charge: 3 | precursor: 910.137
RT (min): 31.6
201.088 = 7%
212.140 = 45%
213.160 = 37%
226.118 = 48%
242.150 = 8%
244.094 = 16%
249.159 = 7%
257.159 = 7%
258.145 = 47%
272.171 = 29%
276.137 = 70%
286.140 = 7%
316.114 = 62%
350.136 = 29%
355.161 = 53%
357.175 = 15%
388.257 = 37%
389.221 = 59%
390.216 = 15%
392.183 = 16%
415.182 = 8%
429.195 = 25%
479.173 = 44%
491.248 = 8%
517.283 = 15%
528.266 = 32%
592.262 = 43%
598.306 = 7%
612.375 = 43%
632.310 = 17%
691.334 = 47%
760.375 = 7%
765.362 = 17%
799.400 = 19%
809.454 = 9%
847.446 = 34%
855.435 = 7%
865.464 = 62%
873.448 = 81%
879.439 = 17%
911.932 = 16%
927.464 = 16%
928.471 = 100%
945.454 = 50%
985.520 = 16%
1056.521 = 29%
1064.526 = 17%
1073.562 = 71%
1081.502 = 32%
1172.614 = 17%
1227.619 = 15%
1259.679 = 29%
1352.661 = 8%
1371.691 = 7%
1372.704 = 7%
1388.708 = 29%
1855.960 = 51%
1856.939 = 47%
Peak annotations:
388.257 y3
945.454 y8
1073.562 y9
1172.614 y10
1259.679 y11
1388.708 y12
1855.960 y16
928.471 y16(2+)
276.137 b2
389.221 b3
517.283 b4
632.310 b5
760.375 b6
873.448 b7
1227.619 b10
257.159 y2-H2O
258.145 y2-NH3
927.464 y8-H2O
1056.521 y9-NH3
1371.691 y12-NH3
212.140 b2-CH4SO
809.454 b7-CH4SO
855.435 b7-H2O
201.088 internal AE
226.118 internal PQ
242.150 internal LQ
244.094 internal QD
355.161 internal PQE
357.175 internal LQD
1372.704 y12-NH3 13C
Proposed sequence: M(+15.99)KLQDQLPQELESVKNENAELQK
Match confidence: 99%
Modified residues: oxidation on M1
Formula: C115H194N32O42S
Calculated monoisotopic mass: 2727.3749 Da
Backbone bonds with an ion: 13 of 22
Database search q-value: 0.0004
Protein: Intraflagellar transport protein 81 homolog (LMXM_33_0230, E9B4J1)
Protein's organism: Leishmania mexicana

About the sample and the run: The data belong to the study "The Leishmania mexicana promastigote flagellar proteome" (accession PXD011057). The sample material stems from Leishmania mexicana MHOM/GT/2001/U1103. Experimental condition: run type: fraction series; time: promastigote stage; material: deflagellated cell bodies; extract: detergent-soluble (1% octylglucoside supernatant); fraction: gel slice 3. Proteolytic enzyme: trypsin. The instrument in this experiment was Q Exactive.